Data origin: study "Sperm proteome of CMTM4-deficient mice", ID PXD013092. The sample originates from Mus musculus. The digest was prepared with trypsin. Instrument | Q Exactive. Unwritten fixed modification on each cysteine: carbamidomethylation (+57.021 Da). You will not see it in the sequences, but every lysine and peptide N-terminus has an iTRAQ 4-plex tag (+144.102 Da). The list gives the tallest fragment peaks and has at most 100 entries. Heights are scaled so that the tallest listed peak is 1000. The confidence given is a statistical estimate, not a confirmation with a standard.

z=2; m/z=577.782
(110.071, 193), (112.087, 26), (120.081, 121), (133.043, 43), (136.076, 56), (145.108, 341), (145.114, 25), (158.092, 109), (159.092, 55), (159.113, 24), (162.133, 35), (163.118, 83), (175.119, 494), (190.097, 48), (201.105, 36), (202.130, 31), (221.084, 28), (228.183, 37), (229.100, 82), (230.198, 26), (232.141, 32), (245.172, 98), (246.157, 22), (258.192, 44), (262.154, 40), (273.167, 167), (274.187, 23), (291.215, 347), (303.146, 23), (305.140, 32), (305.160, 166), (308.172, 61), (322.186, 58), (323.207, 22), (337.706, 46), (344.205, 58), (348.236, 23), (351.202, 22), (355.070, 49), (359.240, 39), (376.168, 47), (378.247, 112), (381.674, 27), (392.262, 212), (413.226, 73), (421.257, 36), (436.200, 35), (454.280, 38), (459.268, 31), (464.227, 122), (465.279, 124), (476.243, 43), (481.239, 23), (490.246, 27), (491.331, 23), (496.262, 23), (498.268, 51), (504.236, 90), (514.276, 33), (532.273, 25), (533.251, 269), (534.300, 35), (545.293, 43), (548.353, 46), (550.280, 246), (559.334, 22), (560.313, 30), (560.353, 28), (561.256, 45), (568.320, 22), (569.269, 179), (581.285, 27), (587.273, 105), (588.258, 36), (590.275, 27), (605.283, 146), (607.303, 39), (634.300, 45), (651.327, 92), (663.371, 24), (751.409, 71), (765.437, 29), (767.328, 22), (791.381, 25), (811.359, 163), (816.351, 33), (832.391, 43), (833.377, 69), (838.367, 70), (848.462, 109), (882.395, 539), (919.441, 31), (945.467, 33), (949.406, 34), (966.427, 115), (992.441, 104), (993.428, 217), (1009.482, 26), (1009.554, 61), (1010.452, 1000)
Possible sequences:
  QACTPMFR, high
Molecular formula: C46[13C]3H79N14[15N]O13S2
Explained intensity: 44%
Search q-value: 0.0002
Taxon: Mus musculus
Stretches of unproven order: P5-M6
Annotated peaks:
* 112.087 = immonium R-NH3
* 120.081 = immonium F
* 133.043 = immonium C(cam)
* 145.108 = cleaved tag
* 158.092 = y1-NH3
* 175.119 = y1
* 245.172 = a1
* 273.167 = b1
* 305.160 = y2-NH3
* 322.186 = y2
* 344.205 = b2
* 376.168 = int. PMF
* 436.200 = y3-NH3
* 476.243 = a3
* 504.236 = b3
* 532.273 = y4-H2O
* 533.251 = y4-NH3
* 550.280 = y4
* 569.269 = precursor-NH3(2+)
* 587.273 = b4-H2O
* 588.258 = b4-NH3
* 605.283 = b4
* 634.300 = y5-NH3
* 651.327 = y5
* 811.359 = y6
* 816.351 = b6-NH3
* 833.377 = b6
* 882.395 = y7